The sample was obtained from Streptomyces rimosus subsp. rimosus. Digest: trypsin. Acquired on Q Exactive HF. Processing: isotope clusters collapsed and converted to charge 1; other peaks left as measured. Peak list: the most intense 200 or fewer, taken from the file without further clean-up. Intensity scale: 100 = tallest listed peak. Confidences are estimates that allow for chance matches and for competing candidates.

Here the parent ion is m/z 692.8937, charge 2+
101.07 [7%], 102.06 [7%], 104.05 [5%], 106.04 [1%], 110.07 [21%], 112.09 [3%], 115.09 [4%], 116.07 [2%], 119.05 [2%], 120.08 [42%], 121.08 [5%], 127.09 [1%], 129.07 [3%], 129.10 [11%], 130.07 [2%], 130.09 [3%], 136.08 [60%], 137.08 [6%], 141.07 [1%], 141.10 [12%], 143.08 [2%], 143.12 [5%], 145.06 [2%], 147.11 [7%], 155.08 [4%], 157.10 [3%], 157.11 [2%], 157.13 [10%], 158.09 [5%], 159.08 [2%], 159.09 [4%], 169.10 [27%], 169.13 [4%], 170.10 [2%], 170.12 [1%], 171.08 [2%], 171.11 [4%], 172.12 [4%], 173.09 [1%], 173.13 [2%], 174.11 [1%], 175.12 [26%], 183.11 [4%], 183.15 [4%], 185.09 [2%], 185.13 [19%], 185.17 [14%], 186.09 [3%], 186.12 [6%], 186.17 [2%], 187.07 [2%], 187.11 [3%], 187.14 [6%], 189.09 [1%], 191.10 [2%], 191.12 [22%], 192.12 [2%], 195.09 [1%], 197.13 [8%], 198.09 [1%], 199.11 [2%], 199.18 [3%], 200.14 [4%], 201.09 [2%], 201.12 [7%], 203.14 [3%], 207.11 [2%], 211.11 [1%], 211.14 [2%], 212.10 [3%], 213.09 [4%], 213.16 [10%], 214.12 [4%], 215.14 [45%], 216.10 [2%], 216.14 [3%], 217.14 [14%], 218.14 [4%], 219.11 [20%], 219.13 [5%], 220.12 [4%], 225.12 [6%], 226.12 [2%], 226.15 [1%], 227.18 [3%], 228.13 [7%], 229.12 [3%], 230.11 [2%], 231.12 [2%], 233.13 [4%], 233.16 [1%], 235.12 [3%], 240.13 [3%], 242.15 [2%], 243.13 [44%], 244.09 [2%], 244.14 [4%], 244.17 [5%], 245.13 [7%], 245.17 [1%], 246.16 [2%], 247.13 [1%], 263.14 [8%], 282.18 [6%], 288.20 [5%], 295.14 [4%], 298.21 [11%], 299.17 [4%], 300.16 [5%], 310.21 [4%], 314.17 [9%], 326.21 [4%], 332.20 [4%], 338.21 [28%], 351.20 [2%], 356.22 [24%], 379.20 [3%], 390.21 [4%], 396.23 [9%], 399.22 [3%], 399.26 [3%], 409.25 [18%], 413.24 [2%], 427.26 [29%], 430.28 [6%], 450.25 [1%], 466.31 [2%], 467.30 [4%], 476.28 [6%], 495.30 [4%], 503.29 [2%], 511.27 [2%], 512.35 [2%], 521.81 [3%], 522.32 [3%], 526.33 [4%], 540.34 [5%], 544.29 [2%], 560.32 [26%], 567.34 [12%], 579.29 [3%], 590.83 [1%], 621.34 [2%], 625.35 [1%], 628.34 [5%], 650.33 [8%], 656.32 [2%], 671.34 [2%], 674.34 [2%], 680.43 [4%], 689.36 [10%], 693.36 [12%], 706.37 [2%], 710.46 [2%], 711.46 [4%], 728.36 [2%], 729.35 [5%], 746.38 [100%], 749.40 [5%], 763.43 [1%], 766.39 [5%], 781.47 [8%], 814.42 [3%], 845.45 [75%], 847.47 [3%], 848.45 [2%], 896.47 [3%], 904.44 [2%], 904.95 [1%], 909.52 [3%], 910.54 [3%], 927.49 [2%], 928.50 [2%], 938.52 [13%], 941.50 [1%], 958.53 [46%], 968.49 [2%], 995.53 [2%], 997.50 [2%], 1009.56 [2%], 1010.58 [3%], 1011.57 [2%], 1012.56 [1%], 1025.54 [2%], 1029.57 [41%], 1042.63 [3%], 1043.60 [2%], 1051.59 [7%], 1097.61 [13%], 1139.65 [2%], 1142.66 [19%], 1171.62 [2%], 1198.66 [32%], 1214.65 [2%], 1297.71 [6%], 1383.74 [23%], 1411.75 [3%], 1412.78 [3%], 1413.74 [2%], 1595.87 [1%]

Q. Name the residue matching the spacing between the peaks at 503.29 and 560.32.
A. Delta = 57.03; match: glycine (G) (residue mass 57.02).

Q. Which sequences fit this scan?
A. EILALVGEGLTNR
Certainty: 0.99

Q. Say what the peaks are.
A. 175.12 = y1 | 390.21 = y3 | 503.29 = y4 | 560.32 = y5 | 689.36 = y6 | 746.38 = y7 | 845.45 = y8 | 958.53 = y9 | 1029.57 = y10 | 1142.66 = y11 | 243.13 = b2 | 356.22 = b3 | 427.26 = b4 | 540.34 = b5 | 157.11 = y1-H2O | 158.09 = y1-NH3 | 671.34 = y6-H2O | 729.35 = y7-NH3 | 1011.57 = y10-H2O | 225.12 = b2-H2O | 338.21 = b3-H2O | 409.25 = b4-H2O | 102.06 = a1 | 215.14 = a2 | 399.26 = a4 | 512.35 = a5 | 129.10 = int VG-CO | 143.12 = int GL-CO | 157.10 = int VG | 157.13 = int LA-CO | 159.08 = int GE-CO | 171.11 = int GL | 185.13 = int LA | 185.17 = int LV-CO | 187.07 = int GE | 198.09 = int TN-H2O | 199.18 = int IL-CO | 213.16 = int LV | 216.10 = int TN | 227.18 = int IL | 244.09 = int GEG | 298.21 = int ILA | 300.16 = int EGL | 112.09 = Imm-R-NH3 | 186.17 = int LV-CO isotope | 216.14 = a2 isotope | 244.14 = b2 isotope

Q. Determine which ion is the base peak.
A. It is y7 at m/z 746.38: the last 7 residues (GEGLTNR), charge 1+.

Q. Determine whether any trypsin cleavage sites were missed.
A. There are none.